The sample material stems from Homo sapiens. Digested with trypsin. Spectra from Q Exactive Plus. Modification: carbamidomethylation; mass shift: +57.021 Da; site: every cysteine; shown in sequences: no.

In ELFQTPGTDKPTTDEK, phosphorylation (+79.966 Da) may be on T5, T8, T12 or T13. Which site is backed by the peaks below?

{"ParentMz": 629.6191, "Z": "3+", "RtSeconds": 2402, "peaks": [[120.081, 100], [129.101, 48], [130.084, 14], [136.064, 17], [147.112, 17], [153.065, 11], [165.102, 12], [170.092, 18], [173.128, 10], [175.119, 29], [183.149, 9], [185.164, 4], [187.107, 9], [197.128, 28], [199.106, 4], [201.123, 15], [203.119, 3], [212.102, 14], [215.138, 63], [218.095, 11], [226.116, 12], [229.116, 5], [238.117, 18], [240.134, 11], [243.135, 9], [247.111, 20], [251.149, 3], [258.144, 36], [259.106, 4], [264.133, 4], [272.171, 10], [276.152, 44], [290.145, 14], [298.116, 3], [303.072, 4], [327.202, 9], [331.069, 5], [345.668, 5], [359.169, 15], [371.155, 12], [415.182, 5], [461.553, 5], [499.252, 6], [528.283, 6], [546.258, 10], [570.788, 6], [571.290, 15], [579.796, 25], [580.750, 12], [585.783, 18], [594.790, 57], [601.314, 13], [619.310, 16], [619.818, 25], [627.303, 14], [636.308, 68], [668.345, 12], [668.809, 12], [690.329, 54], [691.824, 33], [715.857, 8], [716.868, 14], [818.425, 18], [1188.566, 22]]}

ion(s): y10^2+ at 546.258, y11^2+ at 594.790 and y11 at 1188.566 | fits: T5 | does not fit: T8. Take y11^2+ at 594.790, y6 at 690.329 and y11 at 1188.566: this evidence fits T5 and not T12. When tested against y11^2+ at 594.790, y6 at 690.329 and y11 at 1188.566, the placement at T5 holds and the placement at T13 does not. Modified at T5: ELFQT(ph)PGTDKPTTDEK.

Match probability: 0.99
Peaks accounted for: 120.081 [imm. F], 129.101 [y1-H2O], 130.084 [y1-NH3], 147.112 [y1], 199.106 [internal-PT], 215.138 [a2], 243.135 [b2], 258.144 [y2-H2O], 276.152 [y2], 327.202 [internal-KPT], 345.668 [y6^2+], 371.155 [internal-PGTD], 415.182 [internal-PTTD], 499.252 [internal-PGTDK], 546.258 [y10^2+], 585.783 [y11-H2O^2+], 594.790 [y11^2+], 636.308 [y12-H3PO4^2+], 690.329 [y6], 818.425 [y7], 1188.566 [y11]